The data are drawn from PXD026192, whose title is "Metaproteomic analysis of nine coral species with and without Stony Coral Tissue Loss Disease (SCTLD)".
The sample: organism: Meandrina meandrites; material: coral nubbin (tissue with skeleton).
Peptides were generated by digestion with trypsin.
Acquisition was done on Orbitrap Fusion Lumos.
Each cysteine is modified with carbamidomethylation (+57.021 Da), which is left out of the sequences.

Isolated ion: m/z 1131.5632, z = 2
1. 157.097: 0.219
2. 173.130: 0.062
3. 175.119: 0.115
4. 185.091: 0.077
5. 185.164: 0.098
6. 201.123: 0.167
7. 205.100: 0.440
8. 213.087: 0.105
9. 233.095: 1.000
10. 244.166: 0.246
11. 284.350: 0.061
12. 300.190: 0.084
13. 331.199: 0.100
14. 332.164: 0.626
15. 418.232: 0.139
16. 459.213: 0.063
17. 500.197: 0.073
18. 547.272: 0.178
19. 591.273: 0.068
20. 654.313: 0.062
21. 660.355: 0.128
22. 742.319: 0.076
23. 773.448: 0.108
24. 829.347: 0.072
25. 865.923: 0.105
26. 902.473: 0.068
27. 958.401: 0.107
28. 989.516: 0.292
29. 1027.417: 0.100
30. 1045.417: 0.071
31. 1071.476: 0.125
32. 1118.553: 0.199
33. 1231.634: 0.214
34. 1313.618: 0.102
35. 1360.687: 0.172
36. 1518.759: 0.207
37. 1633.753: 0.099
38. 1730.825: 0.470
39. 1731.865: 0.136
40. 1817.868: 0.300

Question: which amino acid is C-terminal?
It is lysine (K).

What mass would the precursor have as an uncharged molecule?
It comes to 2261.112 Da, via (m/z − 1.00728) × 2.

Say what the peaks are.
244.166,y2 +PK
331.199,y3 +S
1118.553,y10
1231.634,y11 +L
1360.687,y12 +E
1518.759,y14 +GT
1730.825,y16 +PD
865.923,y16²⁺
1817.868,y17 +S
233.095,b2 +TM
332.164,b3 +V
205.100,a2
157.097,SP-CO internal
173.130,IS-CO internal
185.091,SP internal
201.123,IS internal
213.087,PD internal
300.190,VIS internal
500.197,PDGTE internal

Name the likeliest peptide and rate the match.
TMVISPDGTELDSEIIETSPK
Chance of being right: 0.99
Could also be: none